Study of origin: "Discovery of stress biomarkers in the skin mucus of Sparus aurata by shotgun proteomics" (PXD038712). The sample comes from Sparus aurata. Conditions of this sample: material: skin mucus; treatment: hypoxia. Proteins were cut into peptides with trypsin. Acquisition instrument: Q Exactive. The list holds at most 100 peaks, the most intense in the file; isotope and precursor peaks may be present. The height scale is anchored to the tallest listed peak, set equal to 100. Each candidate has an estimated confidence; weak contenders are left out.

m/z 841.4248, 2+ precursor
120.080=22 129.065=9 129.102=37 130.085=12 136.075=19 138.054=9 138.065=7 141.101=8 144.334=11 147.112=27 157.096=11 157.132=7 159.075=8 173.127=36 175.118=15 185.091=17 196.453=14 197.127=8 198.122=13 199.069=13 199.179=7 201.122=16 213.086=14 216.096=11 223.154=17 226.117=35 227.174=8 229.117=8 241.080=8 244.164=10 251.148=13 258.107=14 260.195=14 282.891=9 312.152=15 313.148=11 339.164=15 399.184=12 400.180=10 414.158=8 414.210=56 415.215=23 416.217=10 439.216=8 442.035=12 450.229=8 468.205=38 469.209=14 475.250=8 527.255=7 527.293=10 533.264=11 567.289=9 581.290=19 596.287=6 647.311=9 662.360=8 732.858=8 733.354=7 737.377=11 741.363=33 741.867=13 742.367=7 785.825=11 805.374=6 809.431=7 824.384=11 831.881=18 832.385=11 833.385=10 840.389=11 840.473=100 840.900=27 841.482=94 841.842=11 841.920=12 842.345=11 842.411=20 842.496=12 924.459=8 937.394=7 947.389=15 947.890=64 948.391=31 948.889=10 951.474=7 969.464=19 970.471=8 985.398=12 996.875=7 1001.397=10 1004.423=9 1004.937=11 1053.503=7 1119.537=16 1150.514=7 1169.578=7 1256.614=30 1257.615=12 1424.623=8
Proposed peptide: TVPQSSITMGQLYEK (confidence 99%)
PTMs: none; Formula: C73H120N18O25S; Monoisotopic mass: 1680.8393 Da; Precursor mass error: -2.5 ppm; Bond coverage: 7 of 14; Source protein: Gamma-aminobutyric acid receptor-associated protein-like 2 (GABARAPL2, A0A671X0Z3); Neutral mass: 1680.835 Da; Order not shown by the fragments: T1-V2, P3-Q4, S6-I7, T8-M9, G10-L12, Y13-E14
Fragment annotation: y(1)-H2O at 129.102, a(2) at 173.127, y(13)++ at 741.363, y(11) at 1256.614, y(1) at 147.112, imm Y at 136.075, y(8) at 969.464, b(2) at 201.122, y(13)++ isotope at 741.867, y(1)-NH3 at 130.085, y(11) isotope at 1257.615, internal-PQS at 313.148, y(6) at 737.377, y(9)-NH3++ at 533.264, internal-PQSS at 400.180, y(13)-NH3++ at 732.858, y(8) isotope at 970.471, y(3) at 439.216, y(13)-NH3++ isotope at 733.354, y(10) at 1169.578, y(13)++ 2nd isotope at 742.367